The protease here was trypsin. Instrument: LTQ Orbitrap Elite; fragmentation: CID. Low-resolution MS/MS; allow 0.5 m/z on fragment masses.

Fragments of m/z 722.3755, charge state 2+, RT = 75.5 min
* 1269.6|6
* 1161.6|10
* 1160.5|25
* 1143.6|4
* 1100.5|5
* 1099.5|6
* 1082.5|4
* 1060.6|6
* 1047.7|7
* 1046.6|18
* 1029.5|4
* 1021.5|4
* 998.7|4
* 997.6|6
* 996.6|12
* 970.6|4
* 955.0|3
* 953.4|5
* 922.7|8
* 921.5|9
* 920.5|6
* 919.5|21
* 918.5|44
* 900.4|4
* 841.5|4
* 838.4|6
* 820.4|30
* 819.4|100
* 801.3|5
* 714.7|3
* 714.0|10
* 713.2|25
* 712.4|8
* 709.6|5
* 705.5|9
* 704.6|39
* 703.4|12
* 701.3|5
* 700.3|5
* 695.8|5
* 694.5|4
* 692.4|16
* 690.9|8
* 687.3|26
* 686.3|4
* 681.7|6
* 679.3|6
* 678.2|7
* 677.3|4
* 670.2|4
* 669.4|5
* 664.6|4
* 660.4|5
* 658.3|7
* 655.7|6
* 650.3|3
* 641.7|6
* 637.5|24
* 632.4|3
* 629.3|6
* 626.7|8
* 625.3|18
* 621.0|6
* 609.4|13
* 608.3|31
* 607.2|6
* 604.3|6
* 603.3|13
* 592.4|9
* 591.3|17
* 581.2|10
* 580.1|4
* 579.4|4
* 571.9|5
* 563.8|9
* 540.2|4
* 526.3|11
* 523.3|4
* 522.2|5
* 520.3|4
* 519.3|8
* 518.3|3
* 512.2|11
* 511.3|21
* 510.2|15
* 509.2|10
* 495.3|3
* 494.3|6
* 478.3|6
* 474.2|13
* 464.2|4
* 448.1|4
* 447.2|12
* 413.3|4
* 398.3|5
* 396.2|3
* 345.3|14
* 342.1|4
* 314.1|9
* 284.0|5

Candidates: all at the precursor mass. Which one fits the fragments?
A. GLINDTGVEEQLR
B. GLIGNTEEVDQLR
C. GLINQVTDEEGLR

C - GLINQVTDEEGLR. Ion matches (b and y): 8 for A, 6 for B and 18 for C.

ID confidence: 99%
Fragment matches: 819.4 (y7), 918.5 (y8), 608.3 (b6-NH3), 820.4 (y7 isotope), 713.2 (precursor-H2O++), 1160.5 (y10), 637.5 (y11++), 919.5 (y8 isotope), 625.3 (b6), 1046.6 (y9), 345.3 (y3), 474.2 (y4), 609.4 (b6-NH3 isotope), 603.3 (y5), 526.3 (b5), 1161.6 (y10 isotope), 509.2 (b5-NH3), 1047.7 (y9 isotope), 1269.6 (b12), 1099.5 (b10), 604.3 (y5 isotope), 953.4 (b9-NH3), 1100.5 (b10 isotope), 701.3 (y6-NH3), 801.3 (y7-H2O), 398.3 (b4), 700.3 (y6-H2O), 970.6 (b9), 1082.5 (b10-NH3), 841.5 (b8), 1029.5 (y9-NH3), 1143.6 (y10-NH3), 900.4 (y8-H2O)